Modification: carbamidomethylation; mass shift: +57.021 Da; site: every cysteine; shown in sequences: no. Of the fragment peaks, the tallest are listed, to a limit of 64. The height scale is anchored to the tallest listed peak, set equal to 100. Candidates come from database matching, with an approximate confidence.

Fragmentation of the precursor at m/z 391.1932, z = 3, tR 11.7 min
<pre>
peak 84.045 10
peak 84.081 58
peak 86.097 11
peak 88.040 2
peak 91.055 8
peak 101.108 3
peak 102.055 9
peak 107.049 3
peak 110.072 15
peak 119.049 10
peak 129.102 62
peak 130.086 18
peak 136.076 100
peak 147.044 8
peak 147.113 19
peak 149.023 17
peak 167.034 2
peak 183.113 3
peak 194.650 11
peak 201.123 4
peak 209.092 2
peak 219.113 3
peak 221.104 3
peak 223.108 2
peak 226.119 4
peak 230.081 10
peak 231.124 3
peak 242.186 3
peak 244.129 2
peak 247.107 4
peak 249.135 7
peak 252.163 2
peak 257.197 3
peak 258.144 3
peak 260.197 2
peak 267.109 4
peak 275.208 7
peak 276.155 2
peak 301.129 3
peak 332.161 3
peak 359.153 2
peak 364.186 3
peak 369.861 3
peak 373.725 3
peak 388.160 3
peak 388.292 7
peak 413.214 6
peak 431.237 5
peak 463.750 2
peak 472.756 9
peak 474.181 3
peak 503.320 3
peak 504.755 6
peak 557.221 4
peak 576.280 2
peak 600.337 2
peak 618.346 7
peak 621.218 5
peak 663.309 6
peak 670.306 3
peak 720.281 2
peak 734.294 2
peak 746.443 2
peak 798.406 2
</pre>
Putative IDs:
- YM[Oxidation]DKDDLKK | confident
Calculated mass: 1170.5591 Da
Share of listed intensity explained: 66%
Backbone bonds with an ion: 8 of 8
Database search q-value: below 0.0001
Ions assigned: 147.113 -> y1, 275.208 -> y2, 388.292 -> y3, 194.650 -> y3++, 503.320 -> y4, 252.163 -> y4++, 618.346 -> y5, 746.443 -> y6, 373.725 -> y6++, 431.237 -> y7++, 504.755 -> y8++, 129.102 -> y1-H2O, 130.086 -> y1-NH3, 257.197 -> y2-H2O, 600.337 -> y5-H2O, 472.756 -> y8-CH4SO++, 247.107 -> b2-CH4SO, 720.281 -> b6-CH4SO, 369.861 -> prec-CH4SO+++, 359.153 -> internal-DKD, 474.181 -> internal-DKDD, 84.081 -> imm. K-NH3, 86.097 -> imm. L/I, 88.040 -> imm. D, 101.108 -> imm. K, 136.076 -> imm. Y

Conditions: Species of origin: Mytilus edulis. The study tests how isolated mitochondria of the blue mussel respond to acute hypoxia-reoxygenation stress (10 min anoxia then 15 min reoxygenation) compared with normoxic controls. Enriched mitochondrial phosphoproteins were analysed by label-free LC-MS/MS in five biological replicates per condition. Sample details: material: digestive gland mitochondria; extract: phosphoprotein enrichment; treatment: hypoxia-reoxygenation (10 min anoxia, 15 min reoxygenation). Proteins were subjected to digestion with trypsin. The mass spectrometer was Q Exactive.